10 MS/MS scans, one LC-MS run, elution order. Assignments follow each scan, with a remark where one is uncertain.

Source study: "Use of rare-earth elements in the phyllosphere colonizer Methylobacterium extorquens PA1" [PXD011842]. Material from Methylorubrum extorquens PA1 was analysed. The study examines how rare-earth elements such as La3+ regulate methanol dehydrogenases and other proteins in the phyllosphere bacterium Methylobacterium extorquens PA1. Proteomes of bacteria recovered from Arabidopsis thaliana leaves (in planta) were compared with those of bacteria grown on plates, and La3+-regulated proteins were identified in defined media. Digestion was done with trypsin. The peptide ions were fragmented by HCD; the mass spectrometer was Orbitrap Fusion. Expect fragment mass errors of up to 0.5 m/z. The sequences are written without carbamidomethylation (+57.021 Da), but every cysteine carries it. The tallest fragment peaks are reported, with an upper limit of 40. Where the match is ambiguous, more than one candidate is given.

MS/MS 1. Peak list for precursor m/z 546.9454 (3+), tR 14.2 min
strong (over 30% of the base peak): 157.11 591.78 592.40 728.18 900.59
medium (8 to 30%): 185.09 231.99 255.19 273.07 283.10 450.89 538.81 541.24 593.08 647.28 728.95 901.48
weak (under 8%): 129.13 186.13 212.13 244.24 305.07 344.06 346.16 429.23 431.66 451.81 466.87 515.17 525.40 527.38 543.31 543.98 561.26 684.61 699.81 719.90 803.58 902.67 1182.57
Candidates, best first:
  ALSGQPGGAPGGKGEAER - 90%
Order taken from the database: A1-L2, G4-Q5, P6-A9, G11-K13, G14-R18
Identified fragments:
157.11,a2 or y1-H2O
185.09,b2
244.24,a3
255.19,b3-NH3
429.23,a5
450.89,y9 2+
466.87,b12-H2O 2+
541.24,precursor-H2O 3+
561.26,y5
591.78,y13 2+
647.28,y14-NH3 2+ or y14-H2O 2+
684.61,y15 2+
728.18,y16 2+
803.58,y8
900.59,y9
901.48,y9 isotope
1182.57,y13

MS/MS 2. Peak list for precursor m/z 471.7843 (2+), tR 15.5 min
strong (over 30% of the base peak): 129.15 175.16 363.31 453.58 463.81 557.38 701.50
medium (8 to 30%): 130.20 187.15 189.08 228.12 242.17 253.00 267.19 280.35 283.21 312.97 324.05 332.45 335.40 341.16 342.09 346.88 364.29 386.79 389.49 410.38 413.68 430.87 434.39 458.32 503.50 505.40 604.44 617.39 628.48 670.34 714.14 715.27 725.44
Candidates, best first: no reliable match

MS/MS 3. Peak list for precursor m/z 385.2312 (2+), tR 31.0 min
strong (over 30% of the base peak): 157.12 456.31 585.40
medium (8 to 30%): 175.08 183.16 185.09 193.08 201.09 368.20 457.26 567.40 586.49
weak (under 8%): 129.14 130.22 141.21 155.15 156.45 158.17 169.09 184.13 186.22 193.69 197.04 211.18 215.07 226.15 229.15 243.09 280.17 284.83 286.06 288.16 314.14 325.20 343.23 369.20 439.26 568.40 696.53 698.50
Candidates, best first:
  ALEAPIR - 85%
Order taken from the database: A4-P5
Identified fragments:
157.12,a2
175.08,y1
185.09,b2
288.16,y2
314.14,b3
368.20,y3-NH3
369.20,y3-NH3 isotope
439.26,y4-NH3
456.31,y4
457.26,y4 isotope
567.40,y5-H2O or a6
585.40,y5
586.49,y5 isotope
698.50,y6

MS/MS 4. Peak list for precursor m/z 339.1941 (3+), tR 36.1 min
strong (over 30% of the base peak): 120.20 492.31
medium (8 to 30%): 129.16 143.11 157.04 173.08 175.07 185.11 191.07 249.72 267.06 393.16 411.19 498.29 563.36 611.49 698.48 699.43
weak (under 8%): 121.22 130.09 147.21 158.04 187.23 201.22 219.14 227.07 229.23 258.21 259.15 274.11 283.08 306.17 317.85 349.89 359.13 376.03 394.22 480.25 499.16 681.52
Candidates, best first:
  FAVSLSHVR - 98%
Order taken from the database: F1-A2
Identified fragments:
120.20,imm F
157.04,y1-H2O
175.07,y1
191.07,a2
219.14,b2
249.72,y4 2+
274.11,y2
306.17,y5 2+
349.89,y6 2+
393.16,y3-H2O
411.19,y3
480.25,y4-H2O
498.29,y4
499.16,y4 isotope
611.49,y5
698.48,y6
699.43,y6 isotope

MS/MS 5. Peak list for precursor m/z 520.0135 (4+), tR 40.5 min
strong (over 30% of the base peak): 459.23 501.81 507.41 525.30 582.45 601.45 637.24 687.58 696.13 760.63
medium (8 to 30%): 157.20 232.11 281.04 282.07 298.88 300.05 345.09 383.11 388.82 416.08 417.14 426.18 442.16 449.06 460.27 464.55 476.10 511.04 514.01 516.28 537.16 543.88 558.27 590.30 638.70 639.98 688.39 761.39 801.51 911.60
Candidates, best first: not identified

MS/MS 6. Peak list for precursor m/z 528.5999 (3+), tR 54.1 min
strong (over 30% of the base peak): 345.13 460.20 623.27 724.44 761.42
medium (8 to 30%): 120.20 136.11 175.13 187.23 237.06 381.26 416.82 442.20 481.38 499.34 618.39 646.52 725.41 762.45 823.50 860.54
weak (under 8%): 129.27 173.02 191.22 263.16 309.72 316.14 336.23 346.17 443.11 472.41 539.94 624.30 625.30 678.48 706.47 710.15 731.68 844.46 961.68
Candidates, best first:
  ARDVGFDVTYDGIR - 99%
Order taken from the database: A1-V4, G12-I13
Identified fragments:
120.20,imm F
136.11,imm Y
175.13,y1
345.13,y3
381.26,b7 2+
442.20,b4
460.20,y4
472.41,b9-H2O 2+
481.38,b9 2+ or b5-H2O
499.34,b5
618.39,a6
623.27,y5
624.30,y5 isotope
646.52,b6
706.47,y6-H2O
724.44,y6
725.41,y6 isotope
761.42,b7
762.45,b7 isotope
823.50,y7
860.54,b8
961.68,b9

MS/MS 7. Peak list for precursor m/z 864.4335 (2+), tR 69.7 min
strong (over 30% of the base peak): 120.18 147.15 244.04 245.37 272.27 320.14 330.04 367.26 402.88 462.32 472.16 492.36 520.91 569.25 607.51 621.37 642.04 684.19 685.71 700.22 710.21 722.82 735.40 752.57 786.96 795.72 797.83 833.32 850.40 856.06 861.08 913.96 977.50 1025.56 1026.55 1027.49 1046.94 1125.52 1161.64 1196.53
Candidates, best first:
  IGITFAVYGANESTER - 90%
Order taken from the database: I1-I3, T4-F5, Y8-A10, S13-R16
Identified fragments:
120.18,imm F
367.26,b4-H2O
492.36,y4
621.37,y5
722.82,y13 2+
735.40,y6
1026.55,y9
1027.49,y9 isotope
1125.52,y10
1196.53,y11

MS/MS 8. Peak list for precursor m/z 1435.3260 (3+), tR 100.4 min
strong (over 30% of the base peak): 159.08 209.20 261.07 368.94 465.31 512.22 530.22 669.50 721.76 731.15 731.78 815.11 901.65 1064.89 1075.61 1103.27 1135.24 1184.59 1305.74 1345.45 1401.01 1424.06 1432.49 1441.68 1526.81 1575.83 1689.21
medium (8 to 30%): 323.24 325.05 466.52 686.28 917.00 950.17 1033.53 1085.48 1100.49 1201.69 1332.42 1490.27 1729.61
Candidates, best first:
  IGGGTNWGWYAYDPGTNLIYFGTGNPAPWNETM(ox)RPGDNK - 60%
Identified fragments:
159.08,imm W
261.07,y2
530.22,y5
686.28,y6 or b7
731.15,y12 2+
815.11,y14 2+
917.00,y25-H2O 3+
1100.49,b20 2+
1432.49,y26 2+
1441.68,b13

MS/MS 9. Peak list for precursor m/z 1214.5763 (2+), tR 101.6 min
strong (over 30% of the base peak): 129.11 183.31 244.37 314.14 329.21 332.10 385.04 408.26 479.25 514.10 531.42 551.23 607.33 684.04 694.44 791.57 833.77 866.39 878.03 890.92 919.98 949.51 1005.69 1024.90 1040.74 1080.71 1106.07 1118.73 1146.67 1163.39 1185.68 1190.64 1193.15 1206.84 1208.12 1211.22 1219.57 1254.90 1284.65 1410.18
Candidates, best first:
  EAMAQFGSADSGASLGDILGAAFNK - 90%
Order taken from the database: E1-M3, A4-Q5, F6-S14, G16-L19, G20-A21, F23-K25
Identified fragments:
129.11,y1-H2O
314.14,b3-H2O
332.10,b3
408.26,y3
479.25,y4
514.10,b5-NH3
531.42,b5
607.33,y6
949.51,y20 2+
1005.69,y10
1118.73,y11

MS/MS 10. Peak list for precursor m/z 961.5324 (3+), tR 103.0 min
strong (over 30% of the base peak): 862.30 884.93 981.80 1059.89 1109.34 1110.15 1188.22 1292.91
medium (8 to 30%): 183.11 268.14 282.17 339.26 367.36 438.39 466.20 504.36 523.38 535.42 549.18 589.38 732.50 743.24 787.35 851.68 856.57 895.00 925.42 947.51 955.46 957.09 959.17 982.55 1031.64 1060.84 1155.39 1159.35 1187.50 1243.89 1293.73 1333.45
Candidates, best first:
  ISVPLGVVGVIFESRPNVTADAGALCLK - 90%
Order taken from the database: I1-S2, G6-V7, G9-V10, R15-D21, A22-K28
Identified fragments:
183.11,b2-H2O
282.17,b3-H2O
732.50,y7
743.24,y14 2+
787.35,y15 2+
851.68,y16 2+
862.30,y25 3+
895.00,y26 3+
925.42,y17 2+
981.80,y18 2+
1059.89,y20 2+
1109.34,y21 2+
1187.50,y23 2+
1243.89,y24 2+